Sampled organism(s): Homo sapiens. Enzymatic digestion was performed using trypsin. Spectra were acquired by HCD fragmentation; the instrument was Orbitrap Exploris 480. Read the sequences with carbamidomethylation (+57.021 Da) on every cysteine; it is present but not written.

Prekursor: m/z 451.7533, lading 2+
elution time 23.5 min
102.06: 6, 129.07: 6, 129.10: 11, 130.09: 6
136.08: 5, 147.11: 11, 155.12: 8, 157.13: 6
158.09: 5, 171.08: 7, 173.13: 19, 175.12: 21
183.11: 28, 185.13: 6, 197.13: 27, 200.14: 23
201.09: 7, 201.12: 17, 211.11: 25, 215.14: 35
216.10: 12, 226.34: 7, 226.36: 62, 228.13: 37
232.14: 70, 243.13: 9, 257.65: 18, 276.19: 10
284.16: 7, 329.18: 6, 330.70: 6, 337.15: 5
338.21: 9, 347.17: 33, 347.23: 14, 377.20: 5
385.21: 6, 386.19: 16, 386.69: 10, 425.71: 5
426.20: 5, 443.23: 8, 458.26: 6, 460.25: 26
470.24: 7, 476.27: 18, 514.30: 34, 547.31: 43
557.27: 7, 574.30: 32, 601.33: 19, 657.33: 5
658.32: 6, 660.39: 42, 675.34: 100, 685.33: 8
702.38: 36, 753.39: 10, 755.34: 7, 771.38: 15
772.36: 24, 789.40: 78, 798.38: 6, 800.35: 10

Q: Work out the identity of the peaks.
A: E immonium 102.06; y1-NH3 158.09; a2 173.13; y1 175.12; b2-H2O 183.11; b2 201.12; y4++ 257.65; b3-H2O 284.16; y4 514.30; y5 601.33; y6 702.38

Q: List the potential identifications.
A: LSTSPLER, probability 99%

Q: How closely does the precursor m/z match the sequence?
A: The error is +5.7 ppm relative to the theoretical m/z of 451.7507.